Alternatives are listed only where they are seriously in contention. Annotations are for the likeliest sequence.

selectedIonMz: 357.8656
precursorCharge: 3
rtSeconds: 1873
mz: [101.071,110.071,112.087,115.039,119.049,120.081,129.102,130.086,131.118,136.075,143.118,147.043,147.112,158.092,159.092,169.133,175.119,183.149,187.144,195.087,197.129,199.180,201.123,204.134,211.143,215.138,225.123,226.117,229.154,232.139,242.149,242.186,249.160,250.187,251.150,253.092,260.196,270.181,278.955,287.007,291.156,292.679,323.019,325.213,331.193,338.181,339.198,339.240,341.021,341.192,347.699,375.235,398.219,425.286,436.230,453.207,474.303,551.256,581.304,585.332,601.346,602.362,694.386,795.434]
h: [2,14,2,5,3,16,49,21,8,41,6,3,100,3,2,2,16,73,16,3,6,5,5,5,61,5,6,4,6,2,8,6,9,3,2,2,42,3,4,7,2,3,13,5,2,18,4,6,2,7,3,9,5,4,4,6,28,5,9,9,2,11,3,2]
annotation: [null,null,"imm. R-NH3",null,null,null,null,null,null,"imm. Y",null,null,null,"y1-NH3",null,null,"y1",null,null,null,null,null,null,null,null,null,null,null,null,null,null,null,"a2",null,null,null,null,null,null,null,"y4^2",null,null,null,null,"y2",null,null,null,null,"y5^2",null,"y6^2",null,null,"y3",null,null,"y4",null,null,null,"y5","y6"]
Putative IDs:
* YITLKDYR | 0.99
Chemical formula: C50H78N12O14
Precursor mass error: -1.0 ppm
Explained intensity: 16%
Backbone bonds with an ion: 6 of 7
Protein match: Putative protein SPATA31J1 (SPATA31J1, A6NFR6)
Position in protein: 89-96
Measured neutral mass: 1070.575 Da

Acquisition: The sample under study is from Homo sapiens. Conditions of this sample: material: ejaculated spermatozoa. Digestion protease: trypsin. The technique used to fragment the peptides was HCD.